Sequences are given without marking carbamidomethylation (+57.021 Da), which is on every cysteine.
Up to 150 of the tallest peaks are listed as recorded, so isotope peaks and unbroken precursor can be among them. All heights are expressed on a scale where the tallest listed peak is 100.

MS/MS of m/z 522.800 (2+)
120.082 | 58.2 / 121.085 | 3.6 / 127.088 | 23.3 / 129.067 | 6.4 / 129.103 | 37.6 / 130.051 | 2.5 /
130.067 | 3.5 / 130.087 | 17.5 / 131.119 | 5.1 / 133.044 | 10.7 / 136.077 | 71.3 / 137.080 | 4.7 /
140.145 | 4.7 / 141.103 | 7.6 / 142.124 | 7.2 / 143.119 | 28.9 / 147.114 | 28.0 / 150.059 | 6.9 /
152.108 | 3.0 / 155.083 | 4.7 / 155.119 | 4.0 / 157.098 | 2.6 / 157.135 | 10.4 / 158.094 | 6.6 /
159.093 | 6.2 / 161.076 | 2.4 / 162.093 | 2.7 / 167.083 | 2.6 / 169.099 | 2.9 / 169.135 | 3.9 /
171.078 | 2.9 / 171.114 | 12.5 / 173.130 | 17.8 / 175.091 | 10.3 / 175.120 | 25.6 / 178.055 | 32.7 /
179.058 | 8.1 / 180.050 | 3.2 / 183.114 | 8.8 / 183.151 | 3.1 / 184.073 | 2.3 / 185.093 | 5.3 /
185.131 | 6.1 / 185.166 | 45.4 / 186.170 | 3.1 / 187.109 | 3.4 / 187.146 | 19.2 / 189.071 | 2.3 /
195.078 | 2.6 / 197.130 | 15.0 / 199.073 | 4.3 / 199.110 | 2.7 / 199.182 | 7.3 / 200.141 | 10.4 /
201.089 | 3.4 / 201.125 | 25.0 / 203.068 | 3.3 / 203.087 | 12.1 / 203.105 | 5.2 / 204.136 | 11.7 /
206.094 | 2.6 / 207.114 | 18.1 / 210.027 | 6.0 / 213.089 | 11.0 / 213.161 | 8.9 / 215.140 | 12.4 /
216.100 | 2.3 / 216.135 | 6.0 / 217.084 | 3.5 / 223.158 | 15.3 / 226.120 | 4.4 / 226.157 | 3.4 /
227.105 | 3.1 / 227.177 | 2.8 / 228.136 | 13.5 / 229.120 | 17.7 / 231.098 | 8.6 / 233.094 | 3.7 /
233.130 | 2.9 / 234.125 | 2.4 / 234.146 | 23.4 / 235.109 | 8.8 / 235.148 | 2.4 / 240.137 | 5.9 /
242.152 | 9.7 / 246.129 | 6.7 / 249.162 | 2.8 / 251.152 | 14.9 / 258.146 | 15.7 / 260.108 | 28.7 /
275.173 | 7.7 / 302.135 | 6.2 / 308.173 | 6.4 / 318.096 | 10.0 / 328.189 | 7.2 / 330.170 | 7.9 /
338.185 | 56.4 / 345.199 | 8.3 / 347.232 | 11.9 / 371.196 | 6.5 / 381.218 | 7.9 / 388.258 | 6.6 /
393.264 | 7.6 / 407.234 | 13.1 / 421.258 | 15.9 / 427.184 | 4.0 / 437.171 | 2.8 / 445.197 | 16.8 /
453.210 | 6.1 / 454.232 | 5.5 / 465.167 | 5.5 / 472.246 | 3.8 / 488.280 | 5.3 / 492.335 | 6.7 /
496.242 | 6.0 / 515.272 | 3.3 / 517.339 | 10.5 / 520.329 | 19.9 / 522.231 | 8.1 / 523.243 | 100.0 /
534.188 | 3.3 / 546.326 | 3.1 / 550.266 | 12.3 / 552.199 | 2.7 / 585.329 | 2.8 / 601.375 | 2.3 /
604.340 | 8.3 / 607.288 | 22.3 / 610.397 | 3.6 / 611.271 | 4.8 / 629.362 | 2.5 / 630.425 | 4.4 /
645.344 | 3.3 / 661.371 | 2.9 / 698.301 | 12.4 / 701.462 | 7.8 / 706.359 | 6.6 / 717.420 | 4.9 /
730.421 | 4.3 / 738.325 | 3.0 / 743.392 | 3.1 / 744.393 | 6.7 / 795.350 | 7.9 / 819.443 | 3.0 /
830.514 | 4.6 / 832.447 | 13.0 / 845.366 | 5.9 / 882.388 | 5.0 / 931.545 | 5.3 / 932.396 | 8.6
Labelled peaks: y(1) +K at 147.114; y(2) +Q at 275.173; y(3) +I at 388.258; y(5) +TD at 604.340; y(6) +I at 717.420; y(7) +D at 832.447; b(2) +LV at 213.161; b(3) +D at 328.189; y(1)-H2O at 129.103; y(1)-NH3 at 130.087; y(2)-NH3 at 258.146; a(2) at 185.166; a(2) iso1 at 186.170
First choice: LVDITDIQK
Confidence: 0.90
Runners-up: -
Modified residues: none | Formula: C46H81N11O16 | Explained intensity: 13% | Bond coverage: 6 of 8 | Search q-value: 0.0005 | Protein match: GRAM domain-containing protein 4 (GRAMD4, Q6IC98) | Position in protein: 513-521 | Protein's organism: Homo sapiens | Precursor neutral mass: 1043.585 Da | Order taken from the database: L1-V2, T5-D6

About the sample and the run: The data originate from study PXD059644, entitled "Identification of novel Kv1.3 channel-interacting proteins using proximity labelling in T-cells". The sample was obtained from Homo sapiens. Sample details: strain: Jurkat clone E6-1; material: cells; medium: RPMI-1640 with 10% FBS. Proteolysis was carried out with trypsin. The mass spectrometer used for acquisition was Q Exactive. Charge deconvolution was applied to those fragments whose charge was readable.